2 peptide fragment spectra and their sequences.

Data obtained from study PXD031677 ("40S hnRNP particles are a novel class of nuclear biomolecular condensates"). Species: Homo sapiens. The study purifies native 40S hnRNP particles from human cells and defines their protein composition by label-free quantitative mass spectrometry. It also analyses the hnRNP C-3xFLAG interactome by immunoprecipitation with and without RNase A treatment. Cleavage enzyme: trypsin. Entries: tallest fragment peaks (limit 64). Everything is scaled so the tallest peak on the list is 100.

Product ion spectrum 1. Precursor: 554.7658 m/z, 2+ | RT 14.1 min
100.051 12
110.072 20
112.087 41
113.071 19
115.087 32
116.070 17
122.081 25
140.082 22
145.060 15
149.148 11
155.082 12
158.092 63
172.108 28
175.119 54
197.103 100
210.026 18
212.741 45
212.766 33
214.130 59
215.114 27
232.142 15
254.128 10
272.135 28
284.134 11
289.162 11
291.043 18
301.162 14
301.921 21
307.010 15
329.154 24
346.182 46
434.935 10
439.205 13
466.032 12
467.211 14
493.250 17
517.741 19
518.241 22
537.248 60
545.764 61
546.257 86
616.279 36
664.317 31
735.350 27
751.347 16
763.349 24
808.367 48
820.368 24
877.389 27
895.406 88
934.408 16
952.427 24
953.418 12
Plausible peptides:
1) GRSGSGNFGGGR, probability 0.99
Fragment ions: 112.09: imm R-NH3 | 145.06: int(SG) | 158.09: y1-NH3 | 175.12: y1 | 197.10: b2-NH3 | 214.13: b2 | 215.11: y2-NH3 | 232.14: y2 | 272.14: y3-NH3 | 284.13: b3-NH3 | 289.16: y3 | 301.16: b3 | 329.15: y4-NH3 | 346.18: y4 | 493.25: y5 | 517.74: y11-NH3(2+) | 518.24: y11-NH3(2+)+i | 545.76: precursor-H2O(2+) | 546.26: precursor-NH3(2+) | 616.28: b7 | 664.32: y7 | 735.35: a8 | 751.35: y8 | 763.35: b8 | 808.37: y9 | 820.37: b9 | 877.39: b10 | 895.41: y10 | 934.41: b11

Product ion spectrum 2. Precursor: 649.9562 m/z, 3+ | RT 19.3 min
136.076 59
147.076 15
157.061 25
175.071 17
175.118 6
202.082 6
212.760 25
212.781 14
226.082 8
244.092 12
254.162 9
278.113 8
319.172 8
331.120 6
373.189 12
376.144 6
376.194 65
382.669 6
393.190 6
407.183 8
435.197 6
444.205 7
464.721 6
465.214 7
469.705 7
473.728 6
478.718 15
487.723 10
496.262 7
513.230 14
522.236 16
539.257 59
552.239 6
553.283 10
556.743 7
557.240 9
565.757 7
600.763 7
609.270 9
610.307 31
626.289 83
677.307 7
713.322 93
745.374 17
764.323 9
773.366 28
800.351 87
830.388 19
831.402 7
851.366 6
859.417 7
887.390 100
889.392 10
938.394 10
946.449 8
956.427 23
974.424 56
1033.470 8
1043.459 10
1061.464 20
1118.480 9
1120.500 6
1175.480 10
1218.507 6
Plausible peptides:
1) PRNQGGYGGSSSSSSYGSGR, probability 0.90
Fragment ions: 136.08: imm Y | 147.08: int(SS-CO) | 157.06: int(SS-H2O) | 175.07: int(SS) | 175.12: y1 | 202.08: int(GGS) | 254.16: b2 | 278.11: int(GGY) | 319.17: y3 | 376.19: y4 | 407.18: b8-NH3(2+) | 435.20: b9-H2O(2+) | 444.21: b9(2+) | 478.72: b10-H2O(2+) | 487.72: b10(2+) | 496.26: b4 | 522.24: y5-NH3 | 539.26: y5 | 553.28: b5 | 565.76: b12-H2O(2+) | 609.27: y6-NH3 | 610.31: b6 | 626.29: y6 | 713.32: y7 | 745.37: a7 | 773.37: b7 | 800.35: y8 | 830.39: b8 | 887.39: y9 | 956.43: b10-H2O | 974.42: y10 | 1043.46: b11-H2O | 1061.46: b11 | 1118.48: y12 | 1175.48: y13 | 1218.51: b13-NH3